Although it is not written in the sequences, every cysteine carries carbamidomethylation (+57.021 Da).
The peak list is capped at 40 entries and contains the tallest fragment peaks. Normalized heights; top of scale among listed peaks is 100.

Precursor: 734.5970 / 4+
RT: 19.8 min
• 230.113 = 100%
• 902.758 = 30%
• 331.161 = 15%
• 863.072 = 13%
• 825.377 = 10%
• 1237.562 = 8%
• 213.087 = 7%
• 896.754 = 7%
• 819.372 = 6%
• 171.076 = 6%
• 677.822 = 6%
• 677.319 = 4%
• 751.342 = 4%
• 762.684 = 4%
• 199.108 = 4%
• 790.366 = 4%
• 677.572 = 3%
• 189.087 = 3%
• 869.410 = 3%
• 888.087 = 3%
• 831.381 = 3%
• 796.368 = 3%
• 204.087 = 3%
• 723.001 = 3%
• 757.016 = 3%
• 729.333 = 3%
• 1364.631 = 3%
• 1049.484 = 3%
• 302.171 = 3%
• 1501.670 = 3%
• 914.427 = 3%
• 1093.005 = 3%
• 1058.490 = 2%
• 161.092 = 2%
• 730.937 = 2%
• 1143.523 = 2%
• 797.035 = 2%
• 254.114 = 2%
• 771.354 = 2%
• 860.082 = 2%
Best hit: TSTSLHSHTSSTHHPEVTSTSTTSITPN [fairly confident]
Molecular formula: C120H191N37O49
Calculated monoisotopic mass: 2934.3591 Da
Precursor error: -0.1 ppm
Matched intensity: 68%
Cleavages seen: 7 of 27
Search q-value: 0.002
Neutral mass: 2934.359 Da
Cleavage: one end was not made by the enzyme
Stretches of unproven order: T1-S2, T3-H13, P15-T20, S21-S24, P27-N28
Annotation:
230.113 → y2
331.161 → y3
189.087 → b2
1364.631 → b13
1501.670 → b14
751.342 → b14++
1058.490 → b20++
831.381 → b24+++
902.758 → b26+++
213.087 → y2-NH3
171.076 → b2-H2O
1049.484 → b20-H2O++
1093.005 → b21-H2O++
1143.523 → b22-H2O++
1237.562 → b24-H2O++
161.092 → a2
199.108 → internal TP
302.171 → internal TSL

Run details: Digestion was done with trypsin. Acquired with HCD fragmentation.